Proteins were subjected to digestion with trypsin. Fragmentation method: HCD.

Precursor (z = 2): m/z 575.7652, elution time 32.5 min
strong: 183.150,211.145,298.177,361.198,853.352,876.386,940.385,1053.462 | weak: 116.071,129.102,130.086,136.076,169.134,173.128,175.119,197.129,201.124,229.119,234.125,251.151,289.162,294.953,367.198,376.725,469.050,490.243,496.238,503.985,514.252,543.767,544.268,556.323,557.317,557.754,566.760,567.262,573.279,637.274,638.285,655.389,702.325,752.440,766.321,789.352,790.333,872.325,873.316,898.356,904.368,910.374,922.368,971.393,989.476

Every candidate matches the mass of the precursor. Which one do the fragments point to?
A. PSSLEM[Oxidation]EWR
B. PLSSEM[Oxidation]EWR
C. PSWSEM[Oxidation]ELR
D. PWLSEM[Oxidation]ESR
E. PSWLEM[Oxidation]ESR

Candidate B.

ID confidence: 99%
Ions assigned:
183.150  a2
940.385  y7
211.145  b2
876.386  y7-CH4SO
361.198  y2
298.177  b3
853.352  y6
1053.462  y8
175.119  y1
637.274  y4
201.124  internal-LS
790.333  b7
789.352  y6-CH4SO
989.476  y8-CH4SO
567.262  precursor-H2O^2 13C
566.760  precursor-H2O^2
766.321  y5
544.268  precursor-CH4SO^2 13C
490.243  y3
543.767  precursor-CH4SO^2
922.368  y7-H2O
573.279  y4-CH4SO
496.238  b5-H2O
702.325  y5-CH4SO
514.252  b5
367.198  b4-H2O
173.128  internal-LS-CO